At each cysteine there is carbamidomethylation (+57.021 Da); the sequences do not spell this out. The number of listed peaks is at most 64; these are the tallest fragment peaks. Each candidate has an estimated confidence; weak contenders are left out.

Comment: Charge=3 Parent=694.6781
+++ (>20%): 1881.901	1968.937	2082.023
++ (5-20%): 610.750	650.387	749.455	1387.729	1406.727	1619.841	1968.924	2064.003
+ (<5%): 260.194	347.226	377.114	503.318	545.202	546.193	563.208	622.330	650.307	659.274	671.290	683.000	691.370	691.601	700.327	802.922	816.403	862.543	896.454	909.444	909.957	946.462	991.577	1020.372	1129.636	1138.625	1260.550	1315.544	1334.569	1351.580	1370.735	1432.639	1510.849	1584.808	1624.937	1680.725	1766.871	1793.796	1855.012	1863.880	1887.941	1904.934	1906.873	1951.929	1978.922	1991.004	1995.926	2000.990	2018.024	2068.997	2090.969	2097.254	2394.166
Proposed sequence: LSDM(+15.99)NVYDHELVFGVSLK (prob. 99%)
Chemical formula: C93H144N22O30S; Precursor error: -0.7 ppm; Matched intensity: 67%; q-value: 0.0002; From protein: Bleomycin hydrolase (Blmh, Q8R016)
Fragment assignments:
  260.194 y2
  347.226 y3
  377.114 internal DM(+15.99)N
  503.318 y5
  545.202 internal YDHE
  610.750 b10(2+)
  622.330 y11(2+)
  650.387 y6
  659.274 b6-NH3
  749.455 y7
  862.543 y8
  991.577 y9
  1406.727 y12
  1432.639 b12
  1619.841 y14
  1766.871 y15
  1863.880 y16-H2O
  1881.901 y16
  1904.934 y17-CH4SO
  1968.937 y17
  2082.023 precursor

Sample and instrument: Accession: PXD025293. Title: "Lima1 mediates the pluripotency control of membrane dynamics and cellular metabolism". Sample species: Mus musculus. Experimental condition: treatment: proximity-dependent biotinylation of Lima1 interactors; extract: anti-biotin antibody enrichment of biotinylated peptides. Enzymatic digestion was performed using trypsin. Instrument of acquisition: timsTOF Pro. Fragment peaks have been charge-reduced to 1+ wherever their charge could be determined.